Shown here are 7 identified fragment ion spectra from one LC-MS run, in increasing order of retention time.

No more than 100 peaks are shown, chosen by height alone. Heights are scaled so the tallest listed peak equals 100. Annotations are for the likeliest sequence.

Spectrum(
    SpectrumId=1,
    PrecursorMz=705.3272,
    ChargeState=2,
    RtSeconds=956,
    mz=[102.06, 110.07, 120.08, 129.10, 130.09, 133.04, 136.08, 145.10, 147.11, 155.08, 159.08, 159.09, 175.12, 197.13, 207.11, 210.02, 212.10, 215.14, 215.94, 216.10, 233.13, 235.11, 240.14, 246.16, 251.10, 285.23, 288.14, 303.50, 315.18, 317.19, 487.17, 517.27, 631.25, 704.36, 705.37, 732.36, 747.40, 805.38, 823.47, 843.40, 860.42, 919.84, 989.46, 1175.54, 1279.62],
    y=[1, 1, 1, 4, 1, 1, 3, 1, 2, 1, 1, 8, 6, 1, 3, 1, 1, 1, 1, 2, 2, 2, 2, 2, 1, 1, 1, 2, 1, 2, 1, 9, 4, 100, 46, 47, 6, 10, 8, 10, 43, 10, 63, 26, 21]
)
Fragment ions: 989.46 -> y9, 732.36 -> y7, 860.42 -> y8, 1175.54 -> y10, 843.40 -> y8-NH3, 517.27 -> y5, 159.09 -> immonium W, 175.12 -> y1, 136.08 -> immonium Y, 207.11 -> a2, 317.19 -> y3, 235.11 -> b2, 246.16 -> y2, 102.06 -> immonium E
Shortlist: {"AYWEQSQAEAAR": "high, 99%"}
Modified residues: none
Monoisotopic mass: 1408.6371 Da
Mass error: +1.9 ppm
Observed mass: 1408.640 Da
Residues the ladder does not order: A1-Y2, S6-Q7, A8-E9

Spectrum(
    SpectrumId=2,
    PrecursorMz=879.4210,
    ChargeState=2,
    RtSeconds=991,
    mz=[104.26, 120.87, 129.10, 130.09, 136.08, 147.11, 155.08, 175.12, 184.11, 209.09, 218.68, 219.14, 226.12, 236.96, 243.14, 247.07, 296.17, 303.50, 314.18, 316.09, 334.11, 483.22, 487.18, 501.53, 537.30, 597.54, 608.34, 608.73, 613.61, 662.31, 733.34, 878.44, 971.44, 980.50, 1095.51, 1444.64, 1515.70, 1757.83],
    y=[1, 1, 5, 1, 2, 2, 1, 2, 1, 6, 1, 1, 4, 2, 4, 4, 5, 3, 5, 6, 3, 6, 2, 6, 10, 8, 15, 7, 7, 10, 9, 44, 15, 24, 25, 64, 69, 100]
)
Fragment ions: 1757.83 -> precursor, 1515.70 -> y15, 1444.64 -> y14, 1095.51 -> y11, 980.50 -> y10, 608.34 -> y6, 537.30 -> y5, 483.22 -> b5-NH3, 314.18 -> b3, 296.17 -> b3-H2O, 129.10 -> y1-H2O, 226.12 -> b2-NH3, 243.14 -> b2, 136.08 -> immonium Y, 147.11 -> y1, 130.09 -> y1-NH3
Shortlist: {"NKAGEYDGSEVAGGYIK": "fairly high, 90%"}
Modified residues: none
Monoisotopic mass: 1756.8268 Da
Mass error: +0.4 ppm
Observed mass: 1756.827 Da
Residues the ladder does not order: N1-K2, G4-Y6, G8-V11, G13-I16

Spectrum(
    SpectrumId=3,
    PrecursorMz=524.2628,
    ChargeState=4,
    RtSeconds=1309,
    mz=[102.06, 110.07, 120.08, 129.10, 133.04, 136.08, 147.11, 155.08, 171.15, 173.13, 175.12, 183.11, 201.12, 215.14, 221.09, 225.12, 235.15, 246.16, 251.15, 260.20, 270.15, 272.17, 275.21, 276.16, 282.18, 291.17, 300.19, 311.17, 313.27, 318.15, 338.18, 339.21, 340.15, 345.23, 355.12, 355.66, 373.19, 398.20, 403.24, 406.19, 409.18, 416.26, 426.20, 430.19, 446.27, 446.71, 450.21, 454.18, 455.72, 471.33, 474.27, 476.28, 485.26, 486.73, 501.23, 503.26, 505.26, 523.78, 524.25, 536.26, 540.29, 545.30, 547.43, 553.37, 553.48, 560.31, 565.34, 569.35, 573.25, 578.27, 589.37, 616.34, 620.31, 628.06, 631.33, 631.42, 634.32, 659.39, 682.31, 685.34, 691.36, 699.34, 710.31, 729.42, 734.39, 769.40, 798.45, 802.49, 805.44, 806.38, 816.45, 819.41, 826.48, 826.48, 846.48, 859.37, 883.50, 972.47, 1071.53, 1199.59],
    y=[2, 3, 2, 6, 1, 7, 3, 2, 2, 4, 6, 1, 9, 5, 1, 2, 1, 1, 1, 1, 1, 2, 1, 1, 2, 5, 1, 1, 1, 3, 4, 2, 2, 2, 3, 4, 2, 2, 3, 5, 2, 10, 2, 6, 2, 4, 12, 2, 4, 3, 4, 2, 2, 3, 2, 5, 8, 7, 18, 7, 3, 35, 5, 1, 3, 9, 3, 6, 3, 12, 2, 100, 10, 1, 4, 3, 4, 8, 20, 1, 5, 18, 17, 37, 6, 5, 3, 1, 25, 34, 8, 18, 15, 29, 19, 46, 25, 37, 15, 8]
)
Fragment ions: 859.37 -> y8, 972.47 -> y9, 806.38 -> b7-NH3, 682.31 -> y7-NH3, 699.34 -> y7, 710.31 -> b6, 1071.53 -> y10, 505.26 -> y5, 536.26 -> y10++, 430.19 -> y8++, 129.10 -> y1-H2O, 291.17 -> y3, 406.19 -> y4, 503.26 -> b9-H2O++, 446.71 -> b8-H2O++, 338.18 -> int. HLS, 455.72 -> b8++, 355.66 -> b6++, 355.12 -> int. C(+57.02)GH, 486.73 -> y9++, 573.25 -> b5, 147.11 -> y1, 110.07 -> immonium H, 454.18 -> int. C(+57.02)GHV, 102.06 -> a1, 426.20 -> b4-H2O, 282.18 -> int. SIV-H2O, 300.19 -> int. SIV, 133.04 -> immonium C(cam)
Shortlist: {"(+42.01)-SEGKEHLSIVIC(+57.02)GHVDSGK": "high, 99%"}
Modified residues: acetylation on the N-terminus and carbamidomethylation on C12
Monoisotopic mass: 2093.0212 Da
Mass error: +0.4 ppm
Observed mass: 2093.022 Da
Residues the ladder does not order: S1-E5, L7-S8, G13-H14, S17-G18
Looks chimeric with: YGPLAEAVAR/2 at m/z 523.78, with 175.12 -> y1, 221.09 -> b2, 246.16 -> y2, 318.15 -> b3, 345.23 -> y3, 416.26 -> y4, 545.30 -> y5, 616.34 -> y6, 729.42 -> y7, 826.48 -> y8, 883.50 -> y9

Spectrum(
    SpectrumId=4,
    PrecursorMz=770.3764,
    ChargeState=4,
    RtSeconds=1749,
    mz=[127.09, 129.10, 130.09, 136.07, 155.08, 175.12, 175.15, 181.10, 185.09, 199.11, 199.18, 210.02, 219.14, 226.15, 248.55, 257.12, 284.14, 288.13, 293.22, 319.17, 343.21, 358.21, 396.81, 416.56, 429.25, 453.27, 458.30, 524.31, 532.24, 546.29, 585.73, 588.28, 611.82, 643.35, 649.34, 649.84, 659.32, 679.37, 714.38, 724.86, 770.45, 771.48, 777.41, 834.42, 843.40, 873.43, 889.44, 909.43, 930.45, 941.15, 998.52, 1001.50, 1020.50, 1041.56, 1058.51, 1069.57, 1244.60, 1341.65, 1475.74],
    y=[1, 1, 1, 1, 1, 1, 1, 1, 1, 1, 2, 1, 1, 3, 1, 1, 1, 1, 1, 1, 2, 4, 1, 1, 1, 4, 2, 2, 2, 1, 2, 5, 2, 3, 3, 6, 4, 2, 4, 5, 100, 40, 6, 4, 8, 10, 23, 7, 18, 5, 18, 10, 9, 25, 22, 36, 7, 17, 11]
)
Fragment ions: 1069.57 -> b10, 889.44 -> y8, 998.52 -> b9, 724.86 -> y13++, 358.21 -> y3, 611.82 -> y11++, 199.18 -> a2, 524.31 -> b5-H2O, 532.24 -> int. PSFEA, 429.25 -> y4, 257.12 -> int. ANA
Shortlist: {"LLSVERDANAPTM(+15.99)ESPEPVHPSFEAPKN": "fairly high, 90%"}
Modified residues: oxidation on M13
Monoisotopic mass: 3077.4764 Da
Mass error: +0.0 ppm
Observed mass: 3077.476 Da
Residues the ladder does not order: L1-N9, P11-S15, P16-E17, P18-H20, P21-E24, P26-N28

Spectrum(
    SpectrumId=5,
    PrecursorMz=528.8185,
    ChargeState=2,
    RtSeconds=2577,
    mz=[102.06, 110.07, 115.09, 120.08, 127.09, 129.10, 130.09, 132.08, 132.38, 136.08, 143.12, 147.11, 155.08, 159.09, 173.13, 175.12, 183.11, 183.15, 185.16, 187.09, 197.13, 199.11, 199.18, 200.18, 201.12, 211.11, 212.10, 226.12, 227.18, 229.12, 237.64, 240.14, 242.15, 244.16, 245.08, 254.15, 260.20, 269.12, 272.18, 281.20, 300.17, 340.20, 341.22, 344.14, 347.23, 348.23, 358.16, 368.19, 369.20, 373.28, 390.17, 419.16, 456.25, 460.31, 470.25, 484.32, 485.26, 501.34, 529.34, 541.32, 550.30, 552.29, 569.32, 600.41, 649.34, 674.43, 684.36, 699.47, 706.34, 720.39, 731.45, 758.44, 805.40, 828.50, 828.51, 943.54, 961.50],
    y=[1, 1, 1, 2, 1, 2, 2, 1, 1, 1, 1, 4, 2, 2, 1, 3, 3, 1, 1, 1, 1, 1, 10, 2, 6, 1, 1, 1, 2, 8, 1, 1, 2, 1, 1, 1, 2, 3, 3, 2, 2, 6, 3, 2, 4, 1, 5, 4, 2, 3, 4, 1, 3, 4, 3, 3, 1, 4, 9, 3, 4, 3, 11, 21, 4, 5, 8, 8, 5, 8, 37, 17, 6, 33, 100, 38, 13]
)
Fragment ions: 943.54 -> y8, 600.41 -> y5, 199.18 -> int. LI-CO, 229.12 -> b2, 699.47 -> y6, 684.36 -> b6, 201.12 -> a2, 358.16 -> b3, 501.34 -> y4, 147.11 -> y1, 456.25 -> int. EVVQ, 373.28 -> y3, 484.32 -> y4-NH3, 341.22 -> int. VQL, 129.10 -> y1-H2O, 344.14 -> int. DEV, 200.18 -> int. LI-CO isotope, 242.15 -> int. QL, 227.18 -> int. LI, 260.20 -> y2, 130.09 -> y1-NH3, 245.08 -> int. DE, 211.11 -> b2-H2O, 102.06 -> immonium E
Shortlist: {"LDEVVQLIK": "high, 99%"}
Modified residues: none
Monoisotopic mass: 1055.6227 Da
Mass error: -0.2 ppm
Observed mass: 1055.622 Da
Residues the ladder does not order: none

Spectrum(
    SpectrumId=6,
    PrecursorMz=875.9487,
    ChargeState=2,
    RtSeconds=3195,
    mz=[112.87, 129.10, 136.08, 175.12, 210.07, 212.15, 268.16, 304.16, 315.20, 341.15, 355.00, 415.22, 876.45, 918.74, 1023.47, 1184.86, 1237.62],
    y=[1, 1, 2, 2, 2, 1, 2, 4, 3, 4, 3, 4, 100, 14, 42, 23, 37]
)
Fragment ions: 1023.47 -> y9, 1237.62 -> y11, 304.16 -> y2, 415.22 -> b4, 268.16 -> b3-H2O, 136.08 -> immonium Y, 175.12 -> y1
Shortlist: {"VVSEVTLGYLAAEDER": "fairly high, 90%"}
Modified residues: none
Monoisotopic mass: 1749.8785 Da
Mass error: +2.5 ppm
Observed mass: 1749.883 Da
Residues the ladder does not order: V1-E4, T6-L7, G8-D14

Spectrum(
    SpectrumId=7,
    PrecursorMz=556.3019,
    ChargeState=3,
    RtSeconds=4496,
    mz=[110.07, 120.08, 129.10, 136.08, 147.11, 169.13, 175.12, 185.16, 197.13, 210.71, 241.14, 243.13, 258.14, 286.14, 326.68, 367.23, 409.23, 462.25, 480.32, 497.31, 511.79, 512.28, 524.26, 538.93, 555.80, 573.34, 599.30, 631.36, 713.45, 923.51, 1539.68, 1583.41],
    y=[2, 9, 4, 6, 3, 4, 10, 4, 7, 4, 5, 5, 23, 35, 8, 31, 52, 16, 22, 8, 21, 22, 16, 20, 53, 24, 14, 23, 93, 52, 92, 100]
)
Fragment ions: 409.23 -> y3, 923.51 -> y8, 258.14 -> int. GLS, 511.79 -> y9++, 462.25 -> y8++, 524.26 -> y4, 175.12 -> y1, 326.68 -> y5++, 136.08 -> immonium Y, 110.07 -> immonium H
Shortlist: {"(-17.03)-QGLSYLVSALKDPHR": "fairly high, 90%"}
Modified residues: cyclisation to pyroglutamate on the N-terminus
Monoisotopic mass: 1665.8839 Da
Mass error: +0.0 ppm
Observed mass: 1665.884 Da
Residues the ladder does not order: Q1-L6, S8-L10, P13-H14

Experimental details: Sample species: Chlamydomonas reinhardtii. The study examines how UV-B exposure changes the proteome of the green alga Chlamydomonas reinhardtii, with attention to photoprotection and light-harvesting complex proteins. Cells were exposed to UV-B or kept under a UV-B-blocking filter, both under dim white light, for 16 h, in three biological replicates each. Cells disrupted with glass beads; membrane-enriched pellet solubilized in SDS/Laemmli, stacked in NuPAGE gel, in-gel trypsin digestion; nanoLC-MS/MS on a C18 column with 120-min gradient, Q Exactive HF, label-free. Conditions of this sample: material: cells, membrane-enriched pellet; treatment: UV-B; time: 16 h; medium: High Salt Medium. The peptides result from digestion with trypsin. Spectrometer: Q Exactive HF.